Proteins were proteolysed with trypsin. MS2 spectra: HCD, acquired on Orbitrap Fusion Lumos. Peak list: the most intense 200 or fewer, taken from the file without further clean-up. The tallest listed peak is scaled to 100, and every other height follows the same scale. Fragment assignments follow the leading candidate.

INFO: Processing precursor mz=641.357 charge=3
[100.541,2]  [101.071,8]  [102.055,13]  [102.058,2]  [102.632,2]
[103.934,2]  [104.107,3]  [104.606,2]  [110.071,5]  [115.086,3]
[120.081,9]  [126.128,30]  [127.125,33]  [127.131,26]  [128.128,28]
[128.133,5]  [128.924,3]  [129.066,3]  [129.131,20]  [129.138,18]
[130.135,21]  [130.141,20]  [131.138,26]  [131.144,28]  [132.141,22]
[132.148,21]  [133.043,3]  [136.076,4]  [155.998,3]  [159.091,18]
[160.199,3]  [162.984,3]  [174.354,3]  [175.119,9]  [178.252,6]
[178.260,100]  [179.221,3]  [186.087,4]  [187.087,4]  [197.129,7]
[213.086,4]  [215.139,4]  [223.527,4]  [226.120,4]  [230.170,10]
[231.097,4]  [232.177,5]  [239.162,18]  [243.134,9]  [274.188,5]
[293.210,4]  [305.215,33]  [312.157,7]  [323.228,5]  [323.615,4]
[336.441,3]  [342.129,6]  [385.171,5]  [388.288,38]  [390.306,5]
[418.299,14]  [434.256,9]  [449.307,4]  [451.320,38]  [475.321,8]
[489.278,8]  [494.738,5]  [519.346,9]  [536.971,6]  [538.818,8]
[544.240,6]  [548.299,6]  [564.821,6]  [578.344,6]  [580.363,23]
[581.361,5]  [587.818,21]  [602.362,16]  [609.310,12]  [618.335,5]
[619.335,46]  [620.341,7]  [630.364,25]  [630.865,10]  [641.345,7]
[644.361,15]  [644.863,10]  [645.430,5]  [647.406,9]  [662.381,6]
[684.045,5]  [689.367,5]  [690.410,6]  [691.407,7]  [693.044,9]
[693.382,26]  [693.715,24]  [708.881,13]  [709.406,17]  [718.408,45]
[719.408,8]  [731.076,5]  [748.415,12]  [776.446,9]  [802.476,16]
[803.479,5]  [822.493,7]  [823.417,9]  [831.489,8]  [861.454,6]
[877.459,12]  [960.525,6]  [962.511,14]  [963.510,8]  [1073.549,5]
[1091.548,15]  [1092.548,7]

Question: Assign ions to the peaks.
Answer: 175.119 y1 +R, 489.278 y4 +NSI, 602.362 y5 +I, 802.476 y7 +SL, 962.511 y8 +C[Carbamidomethyl], 1091.548 y9 +E, 434.256 b1 +[TMTpro]-E, 619.335 b3 +GQ, 718.408 b4 +V, 831.489 b5 +L, 960.525 b6 +E, 1073.549 y9-H2O, 690.410 a4, 641.345 parent+++, 101.071 imm Q, 102.055 imm E, 133.043 imm C(cam), 305.215 intact tag, 126.128 reporter ion, 127.125 reporter ion, 127.131 reporter ion, 128.128 reporter ion, 128.133 reporter ion, 129.131 reporter ion, 129.138 reporter ion, 130.135 reporter ion, 130.141 reporter ion, 131.138 reporter ion, 131.144 reporter ion, 132.141 reporter ion, 132.148 reporter ion, 620.341 b3 M+1, 719.408 b4 M+1, 803.479 y7 M+1, 963.510 y8 M+1, 1092.548 y9 M+1

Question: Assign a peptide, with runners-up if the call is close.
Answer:
1. [TMTpro]-EGQVLEC[Carbamidomethyl]SLINSIR (90%)